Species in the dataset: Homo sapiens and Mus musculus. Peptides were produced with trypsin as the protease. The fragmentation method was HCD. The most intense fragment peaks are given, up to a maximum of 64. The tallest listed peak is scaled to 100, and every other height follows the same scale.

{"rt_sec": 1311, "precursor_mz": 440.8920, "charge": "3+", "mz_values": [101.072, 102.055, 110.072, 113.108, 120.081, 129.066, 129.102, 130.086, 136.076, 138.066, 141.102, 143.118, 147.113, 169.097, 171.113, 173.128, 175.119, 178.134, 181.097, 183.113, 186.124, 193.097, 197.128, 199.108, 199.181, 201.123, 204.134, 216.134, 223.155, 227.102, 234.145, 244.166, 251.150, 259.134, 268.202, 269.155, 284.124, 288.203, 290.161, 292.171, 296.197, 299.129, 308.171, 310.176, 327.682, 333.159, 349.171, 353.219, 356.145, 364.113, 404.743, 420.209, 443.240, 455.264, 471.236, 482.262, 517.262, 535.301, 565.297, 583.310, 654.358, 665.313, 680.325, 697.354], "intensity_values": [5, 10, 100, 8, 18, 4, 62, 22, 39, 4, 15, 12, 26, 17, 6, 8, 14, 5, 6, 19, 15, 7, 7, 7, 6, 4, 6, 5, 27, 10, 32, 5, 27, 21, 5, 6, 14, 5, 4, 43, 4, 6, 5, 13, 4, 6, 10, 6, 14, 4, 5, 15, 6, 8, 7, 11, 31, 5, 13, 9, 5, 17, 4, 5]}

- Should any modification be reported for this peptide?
  Yes. On the peptide: carbamidomethylation on K5.

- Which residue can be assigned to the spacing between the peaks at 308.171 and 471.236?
  Here the gap is 163.065, a match for tyrosine (Y) with its residue mass of 163.063.

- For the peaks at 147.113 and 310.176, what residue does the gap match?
  The two peaks differ by 163.063; this matches tyrosine (Y), residue mass 163.063.

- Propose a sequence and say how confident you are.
  HLGYK(+57.02)PEEYK 90%

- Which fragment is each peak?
  102.055 = E immonium, 110.072 = H immonium, 129.102 = y1-H2O, 130.086 = y1-NH3, 136.076 = Y immonium, 147.113 = y1, 223.155 = a2, 251.150 = b2, 290.161 = b3-H2O, 308.171 = b3, 310.176 = y2, 333.159 = y5²⁺, 356.145 = PEE internal, 443.240 = a4, 471.236 = b4, 665.313 = y5

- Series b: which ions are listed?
  b2, b3 and b4.